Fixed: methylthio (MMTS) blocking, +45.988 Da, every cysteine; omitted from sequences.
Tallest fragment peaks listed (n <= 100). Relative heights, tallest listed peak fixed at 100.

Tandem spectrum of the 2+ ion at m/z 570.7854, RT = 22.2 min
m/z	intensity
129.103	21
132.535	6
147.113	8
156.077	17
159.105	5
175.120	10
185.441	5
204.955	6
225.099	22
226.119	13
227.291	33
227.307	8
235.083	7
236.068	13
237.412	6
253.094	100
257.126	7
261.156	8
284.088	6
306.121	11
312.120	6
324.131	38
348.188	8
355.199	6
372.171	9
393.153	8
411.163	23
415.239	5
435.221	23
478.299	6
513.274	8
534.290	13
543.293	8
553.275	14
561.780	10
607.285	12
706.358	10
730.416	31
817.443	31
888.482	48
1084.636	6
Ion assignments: y1 +K = 147.113, y2 +N = 261.156, y3 +S = 348.188, y4 +S = 435.221, y5 +V = 534.290, y7 +PV = 730.416, y8 +S = 817.443, y9 +A = 888.482, y10(2+) +H = 513.274, b2 +DH = 253.094, b3 +A = 324.131, b4 +S = 411.163, b6 +PV = 607.285, b7 +V = 706.358, y1-H2O = 129.103, b2-H2O = 235.083, b3-H2O = 306.121, b4-H2O = 393.153, a2 = 225.099, precursor-H2O(2+) = 561.780, ASPV internal = 355.199
Match: DHASPVVSSNK
P(correct): 99%
Molecular formula: C47H77N15O18 | Monoisotopic mass: 1139.5571 Da | Share of listed intensity explained: 70% | Cleavages seen: 9 of 10 | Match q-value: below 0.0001 | Neutral mass: 1139.556 Da | Residues the ladder does not order: P5-V6

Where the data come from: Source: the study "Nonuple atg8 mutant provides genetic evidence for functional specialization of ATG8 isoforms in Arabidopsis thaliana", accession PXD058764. The sample is from Arabidopsis thaliana. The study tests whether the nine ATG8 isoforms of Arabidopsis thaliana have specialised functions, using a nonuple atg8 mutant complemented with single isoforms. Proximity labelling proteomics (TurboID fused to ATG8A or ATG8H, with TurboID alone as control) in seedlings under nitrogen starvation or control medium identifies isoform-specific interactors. Sample conditions: strain: Col-0; material: seedlings, 7-day-old; extract: streptavidin pull-down of biotinylated proteins, on-bead trypsin digest. Proteins were subjected to digestion with trypsin. Tandem mass spectra were obtained on Orbitrap Exploris 480 by means of HCD fragmentation.